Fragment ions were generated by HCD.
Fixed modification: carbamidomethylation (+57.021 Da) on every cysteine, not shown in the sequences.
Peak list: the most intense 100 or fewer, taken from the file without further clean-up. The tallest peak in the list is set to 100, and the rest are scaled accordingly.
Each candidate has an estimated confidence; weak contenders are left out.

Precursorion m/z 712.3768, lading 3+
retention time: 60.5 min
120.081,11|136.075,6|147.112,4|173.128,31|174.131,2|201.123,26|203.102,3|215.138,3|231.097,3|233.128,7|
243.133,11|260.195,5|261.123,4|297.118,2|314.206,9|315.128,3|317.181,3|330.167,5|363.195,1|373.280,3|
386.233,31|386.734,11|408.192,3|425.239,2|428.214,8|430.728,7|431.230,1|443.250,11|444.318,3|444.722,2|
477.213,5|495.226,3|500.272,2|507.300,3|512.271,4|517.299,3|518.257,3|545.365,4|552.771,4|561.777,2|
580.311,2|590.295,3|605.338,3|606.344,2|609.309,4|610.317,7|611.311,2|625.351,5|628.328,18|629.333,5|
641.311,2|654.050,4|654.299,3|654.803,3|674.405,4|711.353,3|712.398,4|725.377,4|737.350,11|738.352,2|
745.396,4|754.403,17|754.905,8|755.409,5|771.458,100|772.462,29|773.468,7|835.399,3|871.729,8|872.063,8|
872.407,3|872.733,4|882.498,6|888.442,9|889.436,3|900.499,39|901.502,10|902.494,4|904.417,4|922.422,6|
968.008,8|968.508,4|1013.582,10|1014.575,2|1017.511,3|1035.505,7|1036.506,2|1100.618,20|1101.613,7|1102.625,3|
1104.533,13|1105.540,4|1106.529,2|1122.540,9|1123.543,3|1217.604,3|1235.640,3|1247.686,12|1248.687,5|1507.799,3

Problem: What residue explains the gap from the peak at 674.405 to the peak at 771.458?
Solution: The difference is 97.053, which corresponds to proline (P), residue mass 97.053.

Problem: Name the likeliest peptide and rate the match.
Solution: SILEGQPYFSIEPETAIIK, 99%

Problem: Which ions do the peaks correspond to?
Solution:
120.081	immonium F
136.075	immonium Y
147.112	y1
173.128	a2
174.131	a2 M+1
201.123	b2
203.102	internal-ET-CO
215.138	internal-LE-CO
231.097	internal-ET
233.128	internal-PY-CO
243.133	internal-LE
260.195	y2
261.123	internal-PY
297.118	internal-EGQ-H2O
314.206	b3
315.128	internal-EGQ
330.167	internal-SIE
373.280	y3
386.233	y7²⁺
386.734	y7²⁺ M+1
408.192	internal-PYF
425.239	b4-H2O
428.214	internal-LEGQ
443.250	b4
444.318	y4
495.226	internal-PYFS
500.272	b5
507.300	y9²⁺
512.271	internal-PETAI
545.365	y5
610.317	b6-H2O
625.351	internal-PETAII
628.328	b6
629.333	b6 M+1
674.405	y6
725.377	b7
737.350	internal-PYFSIE
738.352	internal-PYFSIE M+1
745.396	y13-H2O²⁺
754.403	y13²⁺
754.905	y13²⁺ M+1
755.409	y13²⁺ M+2
771.458	y7
772.462	y7 M+1
773.468	y7 M+2
882.498	y8-H2O
888.442	b8
900.499	y8
901.502	y8 M+1
968.008	y17²⁺
968.508	y17²⁺ M+1
1013.582	y9
1017.511	b9-H2O
1035.505	b9
1036.506	b9 M+1
1100.618	y10
1101.613	y10 M+1
1102.625	y10 M+2
1104.533	b10-H2O
1105.540	b10-H2O M+1
1122.540	b10
1123.543	b10 M+1
1217.604	b11-H2O
1235.640	b11
1247.686	y11
1248.687	y11 M+1
1507.799	y13

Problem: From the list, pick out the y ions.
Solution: y1, y2, y3, y4, y5, y6, y7, y8, y9, y10, y11, y13 and y17.

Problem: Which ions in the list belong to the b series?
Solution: b2, b3, b4, b5, b6, b7, b8, b9, b10 and b11.